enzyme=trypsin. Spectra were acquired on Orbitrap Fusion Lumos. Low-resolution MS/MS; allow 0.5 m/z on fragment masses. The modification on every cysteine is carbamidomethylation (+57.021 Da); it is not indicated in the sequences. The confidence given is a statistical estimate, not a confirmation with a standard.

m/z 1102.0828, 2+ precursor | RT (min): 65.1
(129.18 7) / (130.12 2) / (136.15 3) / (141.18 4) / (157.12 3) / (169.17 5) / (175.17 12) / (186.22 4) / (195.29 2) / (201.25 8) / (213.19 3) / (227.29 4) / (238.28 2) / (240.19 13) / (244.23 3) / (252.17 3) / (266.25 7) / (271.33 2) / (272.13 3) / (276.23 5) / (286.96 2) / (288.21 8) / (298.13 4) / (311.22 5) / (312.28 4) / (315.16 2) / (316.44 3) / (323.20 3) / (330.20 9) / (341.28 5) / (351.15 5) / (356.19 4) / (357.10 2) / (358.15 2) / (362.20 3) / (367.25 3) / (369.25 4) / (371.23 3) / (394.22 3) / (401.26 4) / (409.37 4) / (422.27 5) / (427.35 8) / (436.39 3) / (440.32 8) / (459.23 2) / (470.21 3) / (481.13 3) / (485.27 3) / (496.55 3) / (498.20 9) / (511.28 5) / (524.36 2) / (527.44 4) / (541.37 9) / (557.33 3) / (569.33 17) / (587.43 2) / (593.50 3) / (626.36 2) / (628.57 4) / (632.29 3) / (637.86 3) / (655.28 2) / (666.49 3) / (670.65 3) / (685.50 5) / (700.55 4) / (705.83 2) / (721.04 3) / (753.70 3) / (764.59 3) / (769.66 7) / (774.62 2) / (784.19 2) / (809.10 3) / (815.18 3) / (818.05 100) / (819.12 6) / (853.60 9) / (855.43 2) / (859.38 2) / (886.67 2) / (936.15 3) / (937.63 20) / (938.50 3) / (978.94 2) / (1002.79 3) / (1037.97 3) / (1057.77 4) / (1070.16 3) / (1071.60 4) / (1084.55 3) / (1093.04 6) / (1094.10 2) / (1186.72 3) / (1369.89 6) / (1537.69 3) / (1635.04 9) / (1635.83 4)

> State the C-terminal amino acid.
Arginine (R)

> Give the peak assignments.
175.17 is y1 +R, 288.21 is y2 +I, 587.43 is y5 +LGE, 700.55 is y6 +L, 1369.89 is y12, 1635.04 is y15 +PPA, 818.05 is y15++, 853.60 is y16++ +A, 937.63 is y18++ +PA, 201.25 is b2 +AE, 330.20 is b3 +E, 427.35 is b4 +P, 498.20 is b5 +A, 569.33 is b6 +A, 666.49 is b7 +P, 271.33 is y2-NH3, 409.37 is b4-H2O, 470.21 is a5, 541.37 is a6

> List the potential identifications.
AEEPAAPPAPSKEEVLLGEIR
Confidence: 0.99

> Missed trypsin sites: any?
The chain stayed uncut after K12, which makes 1.

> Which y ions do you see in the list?
y1, y2, y5, y6, y12, y15, y16 and y18.

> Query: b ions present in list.
b2, b3, b4, b5, b6 and b7.

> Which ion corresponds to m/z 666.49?
m/z 666.49 is due to b7, that is, the first 7 residues (AEEPAAP), charge 1+.